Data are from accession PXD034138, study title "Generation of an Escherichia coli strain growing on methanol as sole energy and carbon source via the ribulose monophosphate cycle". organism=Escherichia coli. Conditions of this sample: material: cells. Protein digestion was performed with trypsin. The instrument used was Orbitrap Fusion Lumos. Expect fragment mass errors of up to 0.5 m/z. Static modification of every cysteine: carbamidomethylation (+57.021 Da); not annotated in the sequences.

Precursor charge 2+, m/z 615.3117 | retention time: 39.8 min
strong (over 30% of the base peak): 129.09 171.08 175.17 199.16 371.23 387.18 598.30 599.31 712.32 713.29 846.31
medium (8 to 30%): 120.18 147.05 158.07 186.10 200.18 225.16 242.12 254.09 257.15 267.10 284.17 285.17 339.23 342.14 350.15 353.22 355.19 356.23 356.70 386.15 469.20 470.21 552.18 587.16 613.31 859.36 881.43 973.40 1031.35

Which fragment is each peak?
147.05 y1 +K, 284.17 y2 +H, 712.32 y6, 356.70 y6^2, 859.36 y7 +F, 1031.35 y9 +AT, 199.16 b2 +VV, 129.09 y1-H2O, 267.10 y2-NH3, 469.20 y4-NH3, 171.08 a2, 242.12 a3, 353.22 b4-H2O or y3-H2O, 371.23 y3 or b4, 120.18 imm. F

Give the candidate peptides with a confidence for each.
VVATFPEDSHK
ID confidence: 99%
Close rivals: nothing close

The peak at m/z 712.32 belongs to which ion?
The annotation at m/z 712.32 is y6, which stands for the last 6 residues (PEDSHK), charge 1+.